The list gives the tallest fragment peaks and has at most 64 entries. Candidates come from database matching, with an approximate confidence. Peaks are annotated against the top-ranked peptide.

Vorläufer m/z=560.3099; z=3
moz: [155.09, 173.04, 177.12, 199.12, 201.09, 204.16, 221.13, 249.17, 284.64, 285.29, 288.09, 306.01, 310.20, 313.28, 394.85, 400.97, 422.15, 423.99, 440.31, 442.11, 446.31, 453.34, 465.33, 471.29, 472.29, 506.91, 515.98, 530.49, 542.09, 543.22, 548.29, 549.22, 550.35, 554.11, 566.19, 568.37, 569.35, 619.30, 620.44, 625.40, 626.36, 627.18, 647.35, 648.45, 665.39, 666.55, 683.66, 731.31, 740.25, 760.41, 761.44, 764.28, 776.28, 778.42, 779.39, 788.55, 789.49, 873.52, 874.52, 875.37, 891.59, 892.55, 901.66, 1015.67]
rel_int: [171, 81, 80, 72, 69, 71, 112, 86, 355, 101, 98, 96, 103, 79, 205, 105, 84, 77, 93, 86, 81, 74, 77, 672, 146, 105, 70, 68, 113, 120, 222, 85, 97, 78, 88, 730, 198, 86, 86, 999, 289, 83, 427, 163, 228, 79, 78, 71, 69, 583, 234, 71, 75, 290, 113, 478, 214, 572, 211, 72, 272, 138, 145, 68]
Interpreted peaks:
204.16 y2 +GK
471.29 y5 +PGL
568.37 y6 +P
284.64 y6++
625.40 y7 +G
313.28 y7++
788.55 y8 +Y
394.85 y8++
901.66 y9 +L
683.66 y13++
740.25 y14++ +L
201.09 b2 +EA
566.19 b5 +LDH
665.39 b6 +V
778.42 b7 +L
891.59 b8 +L
446.31 b8++
453.34 y5-H2O
550.35 y6-H2O
548.29 b5-H2O
647.35 b6-H2O
760.41 b7-H2O
873.52 b8-H2O
173.04 a2
472.29 y5 M+1
549.22 b5-H2O M+1
569.35 y6 M+1
626.36 y7 M+1
648.45 b6-H2O M+1
666.55 b6 M+1
761.44 b7-H2O M+1
779.39 b7 M+1
789.49 y8 M+1
874.52 b8-H2O M+1
892.55 b8 M+1
ID: EALDHVLLYGPPGLGK - very high
Molecular formula: C78H123N19O22 | Calculated mass: 1677.9090 Da | Error: -0.7 ppm | Explained intensity: 77% | Cleavages seen: 10 of 15 | Protein match: Holliday junction branch migration complex subunit RuvB (ruvB, B8I1A4) | Residues: 54-69

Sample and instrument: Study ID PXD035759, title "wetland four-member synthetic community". Recorded for this sample: organism: Ruminiclostridium cellulolyticum + Desulfovibrio vulgaris + Methanospirillum hungatei + Methanosaeta concilii; strain: H10 + Hildenborough + JF-1 + GP6; material: cells (quad-culture cell pellet); medium: modified VM medium with 10 g/L cellulose. Enzyme: trypsin. Note that the data were acquired on LTQ Orbitrap Elite with HCD fragmentation. MS2 resolution: low (0.5 m/z tolerance).